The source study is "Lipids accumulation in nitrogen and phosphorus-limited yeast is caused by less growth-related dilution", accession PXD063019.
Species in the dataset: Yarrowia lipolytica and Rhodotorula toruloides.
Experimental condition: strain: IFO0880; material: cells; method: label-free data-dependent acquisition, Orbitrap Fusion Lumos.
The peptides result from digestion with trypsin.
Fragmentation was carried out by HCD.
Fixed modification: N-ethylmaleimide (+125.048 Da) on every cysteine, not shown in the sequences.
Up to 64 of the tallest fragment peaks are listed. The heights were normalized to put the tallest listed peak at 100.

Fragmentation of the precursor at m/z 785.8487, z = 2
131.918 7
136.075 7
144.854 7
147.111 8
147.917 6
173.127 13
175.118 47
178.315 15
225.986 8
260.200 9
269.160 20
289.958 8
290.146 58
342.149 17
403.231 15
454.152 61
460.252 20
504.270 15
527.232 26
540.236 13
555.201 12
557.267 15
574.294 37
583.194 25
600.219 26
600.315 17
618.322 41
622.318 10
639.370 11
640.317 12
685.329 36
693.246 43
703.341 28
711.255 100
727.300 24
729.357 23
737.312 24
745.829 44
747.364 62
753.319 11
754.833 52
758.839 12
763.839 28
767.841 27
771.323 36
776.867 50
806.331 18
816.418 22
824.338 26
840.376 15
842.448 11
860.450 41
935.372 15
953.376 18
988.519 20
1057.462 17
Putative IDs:
* GGSIDEQIENTLDR with an aluminium ion in place of three protons (+23.958 Da) (unlocalised): 45%
* GGSLDEQIENTLDR with an aluminium ion in place of three protons (+23.958 Da) (unlocalised): 45%
Neutral mass: 1569.683 Da
What each peak is for the first candidate:
ion	m/z
b7	711.255
y6	747.364
b5	454.152
y2	290.146
y1	175.118
b7-18	693.246
y7	860.450
y5	618.322
b8	824.338
b6	583.194
y6-18	729.357
b9	953.376
b8-18	806.331
y5-18	600.315
b9-18	935.372
y3	403.231
a6	555.201